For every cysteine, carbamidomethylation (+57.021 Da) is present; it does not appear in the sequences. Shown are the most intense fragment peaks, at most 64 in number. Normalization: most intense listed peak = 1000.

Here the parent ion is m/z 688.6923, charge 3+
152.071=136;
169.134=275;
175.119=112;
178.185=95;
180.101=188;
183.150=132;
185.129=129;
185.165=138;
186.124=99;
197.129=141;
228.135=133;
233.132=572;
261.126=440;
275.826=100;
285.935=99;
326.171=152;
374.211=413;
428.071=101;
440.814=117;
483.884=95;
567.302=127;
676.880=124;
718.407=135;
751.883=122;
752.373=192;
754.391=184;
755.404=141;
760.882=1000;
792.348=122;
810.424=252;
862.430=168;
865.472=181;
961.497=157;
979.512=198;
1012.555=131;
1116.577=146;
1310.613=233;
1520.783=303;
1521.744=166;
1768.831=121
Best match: M[Oxidation]LIAVPLDDTNFSENLKK [probable, 90%]
PTMs: oxidation on M1 | Elemental formula: C91H150N22O30S | Calculated mass: 2063.0609 Da | Error: -2.8 ppm | Intensity explained: 60% | Bonds covered: 8 of 17 | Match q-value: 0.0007 | Taxon: Aquifex aeolicus | Residues whose order the peaks leave open: M1-L2, P6-L7, D8-T10, S13-K18
Fragment annotation: 718.407 [y6]; 865.472 [y7]; 979.512 [y8]; 1310.613 [y11]; 1520.783 [y13]; 760.882 [y13 2+]; 810.424 [y14 2+]; 261.126 [b2]; 374.211 [b3]; 961.497 [y8-H2O]; 751.883 [y13-H2O 2+]; 752.373 [y13-NH3 2+]; 197.129 [b2-CH4SO]; 233.132 [a2]; 185.129 [int. IA]; 228.135 [int. NL]; 326.171 [int. PLD]

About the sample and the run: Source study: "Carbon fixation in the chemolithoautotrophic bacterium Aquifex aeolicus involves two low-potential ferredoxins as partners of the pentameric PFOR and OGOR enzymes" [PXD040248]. Biological source: Aquifex aeolicus. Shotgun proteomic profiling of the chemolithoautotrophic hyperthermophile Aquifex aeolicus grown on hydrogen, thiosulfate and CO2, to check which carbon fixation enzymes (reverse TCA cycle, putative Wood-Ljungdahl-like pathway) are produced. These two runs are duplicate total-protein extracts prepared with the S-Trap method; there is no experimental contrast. Sample details: strain: VF5; material: cells; medium: SME mineral medium with H2/CO2 and thiosulfate; time: late exponential phase; extract: soluble fraction. Digested with trypsin. Fragment spectra were generated by HCD and measured on Q Exactive.